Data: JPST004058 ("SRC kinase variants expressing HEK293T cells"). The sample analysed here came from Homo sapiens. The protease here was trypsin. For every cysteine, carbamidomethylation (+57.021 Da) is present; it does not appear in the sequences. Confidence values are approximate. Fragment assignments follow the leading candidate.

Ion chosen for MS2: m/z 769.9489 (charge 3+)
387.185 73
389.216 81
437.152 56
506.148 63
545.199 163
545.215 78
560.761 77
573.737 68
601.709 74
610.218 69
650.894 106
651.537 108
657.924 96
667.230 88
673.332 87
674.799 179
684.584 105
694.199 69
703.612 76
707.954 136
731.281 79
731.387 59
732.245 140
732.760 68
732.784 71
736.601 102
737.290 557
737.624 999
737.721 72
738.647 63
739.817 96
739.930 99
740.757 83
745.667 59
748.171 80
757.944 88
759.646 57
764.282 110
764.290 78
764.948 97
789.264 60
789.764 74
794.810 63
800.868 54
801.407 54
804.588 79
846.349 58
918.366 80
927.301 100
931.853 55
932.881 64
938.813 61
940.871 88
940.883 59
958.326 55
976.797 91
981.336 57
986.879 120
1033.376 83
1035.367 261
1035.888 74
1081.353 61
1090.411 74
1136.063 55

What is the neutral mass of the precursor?
The value is 2306.825 Da, the product of (m/z − 1.00728) and 3.

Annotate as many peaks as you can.
y(6) at 846.35; y(8) +DE at 1090.41; y(15)^2 at 1035.37; b(8)^2 at 545.20; b(10)^2 +ED at 667.23; b(12)^2 +ED at 789.26; b(16)^2 at 1081.35; y(12)-NH3^2 at 794.81; y(14)-NH3^2 at 958.33; b(14)-H3PO4^2 at 927.30; parent-H3PO4^3 at 737.29; parent-NH3^3 at 764.28; internal EEK at 387.19; parent-H3PO4^3 M+1 at 737.62; b(12)^2 M+1 at 789.76

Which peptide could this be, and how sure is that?
THHCS[Phospho]EEKEDEDY[Phospho]MPIK
Confidence: 85%
Competing matches: T[Phospho]HHCSEEKEDEDY[Phospho]MPIK [10%]